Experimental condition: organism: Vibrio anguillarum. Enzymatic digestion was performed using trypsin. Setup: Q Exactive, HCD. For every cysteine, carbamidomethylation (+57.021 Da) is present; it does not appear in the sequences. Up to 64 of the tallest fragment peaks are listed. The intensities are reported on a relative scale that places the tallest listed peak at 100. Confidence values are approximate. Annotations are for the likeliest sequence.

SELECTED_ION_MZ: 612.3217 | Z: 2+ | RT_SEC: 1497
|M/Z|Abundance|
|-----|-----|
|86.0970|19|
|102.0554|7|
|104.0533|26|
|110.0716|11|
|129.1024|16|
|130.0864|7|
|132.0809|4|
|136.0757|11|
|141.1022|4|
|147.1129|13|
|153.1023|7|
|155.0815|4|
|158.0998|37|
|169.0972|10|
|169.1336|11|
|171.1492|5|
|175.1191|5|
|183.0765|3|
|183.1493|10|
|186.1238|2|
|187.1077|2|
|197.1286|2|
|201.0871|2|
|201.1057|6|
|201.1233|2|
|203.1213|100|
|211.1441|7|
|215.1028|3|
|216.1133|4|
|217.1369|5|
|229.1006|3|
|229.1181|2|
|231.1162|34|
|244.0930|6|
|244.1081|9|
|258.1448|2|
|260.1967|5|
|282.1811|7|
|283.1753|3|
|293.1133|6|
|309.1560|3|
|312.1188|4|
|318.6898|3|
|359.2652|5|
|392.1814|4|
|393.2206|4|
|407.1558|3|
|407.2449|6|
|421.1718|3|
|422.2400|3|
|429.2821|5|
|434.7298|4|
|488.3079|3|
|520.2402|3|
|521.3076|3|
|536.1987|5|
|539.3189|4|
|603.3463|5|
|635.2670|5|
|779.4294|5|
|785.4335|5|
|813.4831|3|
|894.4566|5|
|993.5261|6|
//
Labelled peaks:
147.1129  y1 +K
260.1967  y2 +I
359.2652  y3 +V
488.3079  y4 +E
779.4294  y7 +GAY
894.4566  y8 +D
993.5261  y9 +V
231.1162  b2 +MV
129.1024  y1-H2O
130.0864  y1-NH3
203.1213  a2
187.1077  internal VD-CO
201.1233  internal EV-CO
215.1028  internal VD
229.1181  internal EV
244.0930  internal DGA
293.1133  internal YE
392.1814  internal YEV
407.1558  internal DGAY
421.1718  internal GAYE
86.0970  immonium L/I
102.0554  immonium E
104.0533  immonium M
136.0757  immonium Y
Ranking:
- MVVDGAYEVIK (0.99)
Theoretical neutral mass: 1222.6268 Da | Error: +1.7 ppm | Matched intensity: 56% | Bond coverage: 7 of 10 | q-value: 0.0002 | Neutral mass: 1222.629 Da